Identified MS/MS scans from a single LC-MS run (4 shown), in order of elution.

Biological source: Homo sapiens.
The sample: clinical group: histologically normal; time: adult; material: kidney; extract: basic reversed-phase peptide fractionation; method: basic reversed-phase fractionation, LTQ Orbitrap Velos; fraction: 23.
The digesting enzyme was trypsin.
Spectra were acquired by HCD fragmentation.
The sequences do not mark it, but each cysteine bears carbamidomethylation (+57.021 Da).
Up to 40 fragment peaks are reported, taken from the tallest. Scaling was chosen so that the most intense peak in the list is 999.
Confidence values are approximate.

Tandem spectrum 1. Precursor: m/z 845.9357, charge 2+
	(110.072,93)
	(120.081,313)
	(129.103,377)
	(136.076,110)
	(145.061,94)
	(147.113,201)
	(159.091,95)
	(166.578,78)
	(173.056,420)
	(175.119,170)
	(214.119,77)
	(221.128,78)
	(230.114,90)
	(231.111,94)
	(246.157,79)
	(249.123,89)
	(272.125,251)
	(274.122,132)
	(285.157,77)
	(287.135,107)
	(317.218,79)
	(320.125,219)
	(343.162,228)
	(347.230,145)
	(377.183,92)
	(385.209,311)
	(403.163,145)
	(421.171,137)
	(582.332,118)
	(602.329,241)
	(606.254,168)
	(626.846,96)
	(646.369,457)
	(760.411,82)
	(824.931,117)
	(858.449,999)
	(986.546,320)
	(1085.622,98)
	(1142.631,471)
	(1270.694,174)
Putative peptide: [Carbamyl]-EFTQGVKPDWTIAR (99%)
Mods: carbamylation on the N-terminus
Fragment assignments:
* 120.08 = imm. F
* 145.06 = a1
* 159.09 = imm. W
* 173.06 = b1
* 175.12 = y1
* 221.13 = internal-FT-CO
* 230.11 = internal-TQ
* 231.11 = internal-FT-H2O
* 246.16 = y2
* 249.12 = internal-FT
* 285.16 = internal-QGV
* 287.14 = internal-TQG
* 320.13 = b2
* 377.18 = internal-FTQ
* 403.16 = b3-H2O
* 421.17 = b3
* 606.25 = b5
* 626.85 = y11-H2O^2
* 646.37 = y5
* 858.45 = y7
* 986.55 = y8
* 1085.62 = y9
* 1142.63 = y10
* 1270.69 = y11

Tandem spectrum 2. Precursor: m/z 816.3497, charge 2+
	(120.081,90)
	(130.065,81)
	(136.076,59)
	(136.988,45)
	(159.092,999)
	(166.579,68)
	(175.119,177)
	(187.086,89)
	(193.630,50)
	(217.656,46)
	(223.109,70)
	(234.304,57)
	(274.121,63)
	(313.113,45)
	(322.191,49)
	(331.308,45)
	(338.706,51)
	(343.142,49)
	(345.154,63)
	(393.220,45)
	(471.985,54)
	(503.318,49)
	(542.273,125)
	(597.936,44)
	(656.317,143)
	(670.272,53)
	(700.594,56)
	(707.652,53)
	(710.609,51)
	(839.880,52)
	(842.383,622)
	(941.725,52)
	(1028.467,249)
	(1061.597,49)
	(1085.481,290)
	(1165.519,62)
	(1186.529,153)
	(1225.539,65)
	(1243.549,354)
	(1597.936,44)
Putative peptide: N[Deamidated]SWGTGWGENGYFR (99%)
Mods: deamidation on N1
Fragment assignments:
* 120.08 = imm. F
* 136.08 = imm. Y
* 159.09 = imm. W
* 175.12 = y1
* 274.12 = internal-SW
* 322.19 = y2
* 345.15 = internal-WGT
* 542.27 = y4
* 656.32 = y5
* 842.38 = y7
* 1028.47 = y8
* 1085.48 = y9
* 1186.53 = y10
* 1225.54 = y11-H2O
* 1243.55 = y11

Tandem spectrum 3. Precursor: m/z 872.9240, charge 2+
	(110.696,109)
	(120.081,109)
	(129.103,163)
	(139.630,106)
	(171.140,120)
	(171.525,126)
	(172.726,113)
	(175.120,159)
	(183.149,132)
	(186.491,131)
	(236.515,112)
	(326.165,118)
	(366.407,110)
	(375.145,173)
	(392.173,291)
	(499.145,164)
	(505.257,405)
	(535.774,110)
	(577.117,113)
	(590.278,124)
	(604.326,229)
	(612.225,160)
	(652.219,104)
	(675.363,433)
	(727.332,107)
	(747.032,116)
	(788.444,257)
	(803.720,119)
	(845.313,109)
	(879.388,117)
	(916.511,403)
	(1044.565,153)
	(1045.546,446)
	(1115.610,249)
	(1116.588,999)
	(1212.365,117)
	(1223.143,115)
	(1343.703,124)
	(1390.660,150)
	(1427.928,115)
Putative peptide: DGDNNLAQ[Deamidated]QLAVLCGR (85%); alternatively DGDNN[Deamidated]LAQQLAVLCGR (10%)
The doubt is over which residue is modified.
Mods: deamidation on Q8
Fragment assignments (best match):
* 175.12 = y1
* 375.15 = y3-NH3
* 392.17 = y3
* 499.15 = b5-NH3
* 505.26 = y4
* 604.33 = y5
* 612.23 = b6-NH3
* 675.36 = y6
* 788.44 = y7
* 916.51 = y8
* 1045.55 = y9
* 1116.59 = y10
* 1343.70 = y12

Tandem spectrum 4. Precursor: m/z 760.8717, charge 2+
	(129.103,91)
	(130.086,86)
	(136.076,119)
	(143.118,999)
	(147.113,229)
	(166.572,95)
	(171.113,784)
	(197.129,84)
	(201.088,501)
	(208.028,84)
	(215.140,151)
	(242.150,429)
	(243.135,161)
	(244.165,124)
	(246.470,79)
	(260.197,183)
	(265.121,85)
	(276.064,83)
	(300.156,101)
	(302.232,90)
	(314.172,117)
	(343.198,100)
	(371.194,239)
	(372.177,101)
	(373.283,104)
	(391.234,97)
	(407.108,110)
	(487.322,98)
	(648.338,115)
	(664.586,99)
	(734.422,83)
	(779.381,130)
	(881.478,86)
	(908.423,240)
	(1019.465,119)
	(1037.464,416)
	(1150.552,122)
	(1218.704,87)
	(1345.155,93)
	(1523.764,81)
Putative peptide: AVAEIEEMCN[Deamidated]ILK (99%)
Mods: deamidation on N10
Fragment assignments:
* 129.10 = y1-H2O
* 130.09 = y1-NH3
* 143.12 = a2
* 147.11 = y1
* 171.11 = b2
* 201.09 = internal-AE
* 215.14 = internal-EI-CO
* 242.15 = b3
* 243.14 = internal-EI
* 260.20 = y2
* 276.06 = internal-CN[Deamidated]
* 300.16 = internal-VAE
* 314.17 = internal-AEI
* 343.20 = a4
* 371.19 = b4
* 372.18 = internal-EIE
* 373.28 = y3
* 407.11 = internal-MCN[Deamidated]
* 648.34 = y5
* 779.38 = y6
* 908.42 = y7
* 1037.46 = y8
* 1150.55 = y9